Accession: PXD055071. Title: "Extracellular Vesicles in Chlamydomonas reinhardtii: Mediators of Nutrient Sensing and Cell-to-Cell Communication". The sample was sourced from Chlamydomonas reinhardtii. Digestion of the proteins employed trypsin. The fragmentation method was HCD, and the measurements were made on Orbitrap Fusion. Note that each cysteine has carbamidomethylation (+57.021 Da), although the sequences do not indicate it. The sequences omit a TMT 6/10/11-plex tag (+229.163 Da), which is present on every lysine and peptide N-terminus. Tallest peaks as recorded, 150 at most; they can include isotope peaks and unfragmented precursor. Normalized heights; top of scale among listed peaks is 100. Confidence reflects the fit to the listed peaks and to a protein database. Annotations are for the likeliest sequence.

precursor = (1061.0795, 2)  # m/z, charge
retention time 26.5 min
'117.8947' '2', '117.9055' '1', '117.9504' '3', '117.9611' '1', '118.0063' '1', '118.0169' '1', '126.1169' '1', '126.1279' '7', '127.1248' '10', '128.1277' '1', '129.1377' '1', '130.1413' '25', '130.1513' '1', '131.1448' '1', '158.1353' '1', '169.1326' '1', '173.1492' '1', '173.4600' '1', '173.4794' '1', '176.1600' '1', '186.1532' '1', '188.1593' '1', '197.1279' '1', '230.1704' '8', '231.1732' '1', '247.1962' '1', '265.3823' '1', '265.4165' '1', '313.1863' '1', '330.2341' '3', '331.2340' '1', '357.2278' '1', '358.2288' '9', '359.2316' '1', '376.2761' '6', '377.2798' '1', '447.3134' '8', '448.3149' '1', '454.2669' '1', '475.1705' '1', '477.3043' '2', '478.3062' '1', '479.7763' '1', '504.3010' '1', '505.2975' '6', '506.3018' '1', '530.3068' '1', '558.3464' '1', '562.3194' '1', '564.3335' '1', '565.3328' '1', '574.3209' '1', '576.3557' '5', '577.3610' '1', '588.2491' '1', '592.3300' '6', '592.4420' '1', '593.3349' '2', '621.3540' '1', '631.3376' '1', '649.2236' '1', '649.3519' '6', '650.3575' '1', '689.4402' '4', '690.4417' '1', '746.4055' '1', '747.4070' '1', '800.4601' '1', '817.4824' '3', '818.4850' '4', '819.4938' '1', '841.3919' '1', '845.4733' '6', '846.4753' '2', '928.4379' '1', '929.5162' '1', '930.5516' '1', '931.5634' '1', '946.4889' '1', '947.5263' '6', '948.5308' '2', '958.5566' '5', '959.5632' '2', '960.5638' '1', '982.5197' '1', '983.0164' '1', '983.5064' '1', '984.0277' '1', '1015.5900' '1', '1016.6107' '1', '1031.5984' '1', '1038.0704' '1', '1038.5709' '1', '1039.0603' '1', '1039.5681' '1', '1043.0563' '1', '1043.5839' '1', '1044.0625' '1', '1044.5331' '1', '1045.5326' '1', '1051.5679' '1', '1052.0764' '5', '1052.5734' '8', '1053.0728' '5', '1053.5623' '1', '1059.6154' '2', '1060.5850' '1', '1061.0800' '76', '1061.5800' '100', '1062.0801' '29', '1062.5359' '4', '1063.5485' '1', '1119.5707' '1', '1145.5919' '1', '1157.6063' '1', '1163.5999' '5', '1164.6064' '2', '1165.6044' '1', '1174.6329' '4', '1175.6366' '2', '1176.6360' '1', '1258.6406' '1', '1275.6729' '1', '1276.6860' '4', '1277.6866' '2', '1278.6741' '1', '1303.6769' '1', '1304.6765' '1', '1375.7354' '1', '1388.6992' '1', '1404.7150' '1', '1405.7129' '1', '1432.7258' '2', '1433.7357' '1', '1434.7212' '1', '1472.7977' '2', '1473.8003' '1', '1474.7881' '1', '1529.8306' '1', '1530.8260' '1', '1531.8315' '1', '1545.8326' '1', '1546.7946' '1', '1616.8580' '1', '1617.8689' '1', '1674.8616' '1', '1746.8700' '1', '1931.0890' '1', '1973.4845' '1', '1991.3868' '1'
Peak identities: 376.2761: y1 +K; 447.3134: y2 +A; 576.3557: y3 +E; 689.4402: y4 +I; 818.4850: y5 +E; 947.5263: y6 +E; 1163.5999: y8 +TD; 1276.6860: y9 +L; 1472.7977: y11 +PV; 1529.8306: y12 +G; 1616.8580: y13 +S; 358.2288: b1 +Q; 505.2975: b2 +F; 592.3300: b3 +S; 649.3519: b4 +G; 746.4055: b5 +P; 845.4733: b6 +V; 958.5566: b7 +L; 1174.6329: b9 +TD; 1303.6769: b10 +E; 1432.7258: b11 +E; 558.3464: y3-H2O; 929.5162: y6-H2O; 1044.5331: y7-H2O; 1045.5326: y7-NH3; 1145.5919: y8-H2O; 574.3209: b3-H2O; 631.3376: b4-H2O; 1157.6063: b9-NH3; 330.2341: a1; 477.3043: a2; 564.3335: a3; 621.3540: a4; 817.4824: a6; 1275.6729: a10; 1404.7150: a11; 1052.0764: precursor-H2O^2+; 1052.5734: precursor-NH3^2+; 1061.0800: precursor^2+; 169.1326: internal-PV-CO; 197.1279: internal-PV; 475.1705: internal-TDEE; 230.1704: tag ion; 126.1169: reporter; 126.1279: reporter; 127.1248: reporter; 128.1277: reporter; 129.1377: reporter; 130.1413: reporter; 131.1448: reporter; 231.1732: tag ion isotope; 331.2340: a1 isotope; 359.2316: b1 isotope; 377.2798: y1 isotope; 448.3149: y2 isotope; 478.3062: a2 isotope; 506.3018: b2 isotope; 565.3328: a3 isotope; 577.3610: y3 isotope; 593.3349: b3 isotope; 650.3575: b4 isotope; 690.4417: y4 isotope; 747.4070: b5 isotope; 819.4938: y5 isotope; 846.4753: b6 isotope; 948.5308: y6 isotope; 959.5632: b7 isotope; 960.5638: b7 2nd isotope; 1053.0728: precursor-NH3^2+ isotope; 1061.5800: precursor^2+ isotope; 1062.0801: precursor^2+ 2nd isotope; 1164.6064: y8 isotope; 1165.6044: y8 2nd isotope; 1175.6366: b9 isotope; 1176.6360: b9 2nd isotope; 1277.6866: y9 isotope; 1304.6765: b10 isotope; 1405.7129: a11 isotope; 1433.7357: b11 isotope; 1473.8003: y11 isotope; 1530.8260: y12 isotope; 1531.8315: y12 2nd isotope; 1617.8689: y13 isotope
Likeliest peptide: QFSGPVLTDEEIEAK (confidence 99%)
Mods: only the fixed ones; Theoretical neutral mass: 2120.1407 Da; Error: +1.8 ppm; Intensity explained: 91%; Taxon: Chlamydomonas reinhardtii; Precursor neutral mass: 2120.144 Da; Order not fixed by the main ion series: T8-D9